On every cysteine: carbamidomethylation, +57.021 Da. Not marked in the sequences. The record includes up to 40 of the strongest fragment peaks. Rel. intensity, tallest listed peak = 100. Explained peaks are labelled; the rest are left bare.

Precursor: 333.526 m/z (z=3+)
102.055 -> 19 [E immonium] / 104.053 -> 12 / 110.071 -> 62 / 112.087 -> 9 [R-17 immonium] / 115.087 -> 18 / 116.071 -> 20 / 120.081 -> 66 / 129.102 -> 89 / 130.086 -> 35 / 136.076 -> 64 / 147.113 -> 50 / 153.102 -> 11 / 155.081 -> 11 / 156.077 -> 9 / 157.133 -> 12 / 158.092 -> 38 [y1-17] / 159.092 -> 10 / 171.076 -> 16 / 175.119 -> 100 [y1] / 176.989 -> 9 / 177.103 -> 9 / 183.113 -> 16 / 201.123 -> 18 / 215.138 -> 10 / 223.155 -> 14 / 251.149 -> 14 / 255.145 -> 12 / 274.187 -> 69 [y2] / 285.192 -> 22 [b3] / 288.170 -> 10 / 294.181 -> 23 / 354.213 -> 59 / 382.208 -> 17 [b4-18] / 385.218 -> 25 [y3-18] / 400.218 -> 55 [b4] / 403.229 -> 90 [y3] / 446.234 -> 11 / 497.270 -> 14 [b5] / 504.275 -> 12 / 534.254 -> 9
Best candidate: KVGDPVEVR (confidence 99%)
Elemental formula: C43H75N13O14
Backbone bonds with an ion: 6 of 8
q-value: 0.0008
Observed mass: 997.556 Da

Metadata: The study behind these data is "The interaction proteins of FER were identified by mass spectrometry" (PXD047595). This one is from Arabidopsis thaliana. Sample conditions: genotype: FER-GFP transgenic; treatment: FER-GFP pull-down. Digestion enzyme: trypsin. Fragmentation: HCD; instrument: Q Exactive Plus.